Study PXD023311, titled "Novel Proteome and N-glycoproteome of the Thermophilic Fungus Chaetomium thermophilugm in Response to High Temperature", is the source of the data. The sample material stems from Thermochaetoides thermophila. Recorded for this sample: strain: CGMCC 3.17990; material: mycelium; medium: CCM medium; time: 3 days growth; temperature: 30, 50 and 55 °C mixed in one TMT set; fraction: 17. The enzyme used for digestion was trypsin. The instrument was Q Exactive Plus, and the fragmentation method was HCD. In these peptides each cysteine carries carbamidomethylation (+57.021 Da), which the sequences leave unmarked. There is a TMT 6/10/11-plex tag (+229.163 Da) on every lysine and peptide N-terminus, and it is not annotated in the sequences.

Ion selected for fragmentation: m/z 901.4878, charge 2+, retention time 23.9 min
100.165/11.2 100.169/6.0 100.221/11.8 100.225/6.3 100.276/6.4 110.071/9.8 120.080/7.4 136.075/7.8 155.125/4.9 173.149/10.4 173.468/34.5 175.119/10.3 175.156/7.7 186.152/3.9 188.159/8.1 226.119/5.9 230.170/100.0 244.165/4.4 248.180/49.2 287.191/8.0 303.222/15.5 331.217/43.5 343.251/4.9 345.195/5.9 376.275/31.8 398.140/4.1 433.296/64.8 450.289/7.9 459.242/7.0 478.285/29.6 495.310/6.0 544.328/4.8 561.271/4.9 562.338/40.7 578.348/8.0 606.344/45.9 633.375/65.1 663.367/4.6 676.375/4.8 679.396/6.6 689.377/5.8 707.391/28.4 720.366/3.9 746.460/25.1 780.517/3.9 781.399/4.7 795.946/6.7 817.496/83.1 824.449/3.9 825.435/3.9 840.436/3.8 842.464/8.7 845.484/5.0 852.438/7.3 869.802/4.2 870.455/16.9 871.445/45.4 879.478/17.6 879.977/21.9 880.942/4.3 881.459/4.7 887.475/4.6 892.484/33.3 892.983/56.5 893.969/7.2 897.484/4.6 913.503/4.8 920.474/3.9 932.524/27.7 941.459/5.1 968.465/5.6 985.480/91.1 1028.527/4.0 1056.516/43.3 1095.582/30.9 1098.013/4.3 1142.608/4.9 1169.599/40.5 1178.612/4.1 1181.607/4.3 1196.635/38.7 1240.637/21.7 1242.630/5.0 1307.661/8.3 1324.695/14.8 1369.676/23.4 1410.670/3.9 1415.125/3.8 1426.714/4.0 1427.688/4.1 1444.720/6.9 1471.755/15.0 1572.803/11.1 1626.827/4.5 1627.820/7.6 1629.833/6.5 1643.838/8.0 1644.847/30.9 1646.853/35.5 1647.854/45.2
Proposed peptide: TFQTYN[Deamidated]AIAEGK, probability 99%
Formula: C76[13C]8H130N16[15N]2O25; Calculated mass: 1800.9664 Da; Intensity explained: 65%; Bond coverage: 11 of 11; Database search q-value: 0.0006; Source protein: fumarate reductase (NADH) (CTHT_0054940, G0SBV6); Location: 358-369; Taxon: Chaetomium thermophilum; Measured neutral mass: 1800.961 Da; Order not shown by the fragments: none
Marked peaks:
- 120.080: Imm-F
- 136.075: Imm-Y
- 230.170: whole tag
- 303.222: a1
- 331.217: b1
- 376.275: y1
- 433.296: y2
- 450.289: a2
- 478.285: b2
- 544.328: y3-H2O
- 562.338: y3
- 578.348: a3
- 606.344: b3
- 633.375: y4
- 679.396: a4
- 689.377: b4-H2O
- 707.391: b4
- 746.460: y5
- 817.496: y6
- 842.464: a5
- 852.438: b5-H2O
- 870.455: b5
- 892.484: prec-H2O 2+
- 892.983: prec-NH3 2+
- 932.524: y7
- 985.480: b6
- 1028.527: a7
- 1056.516: b7
- 1095.582: y8
- 1169.599: b8
- 1178.612: y9-H2O
- 1196.635: y9
- 1240.637: b9
- 1307.661: y10-NH3
- 1324.695: y10
- 1369.676: b10
- 1426.714: b11
- 1471.755: y11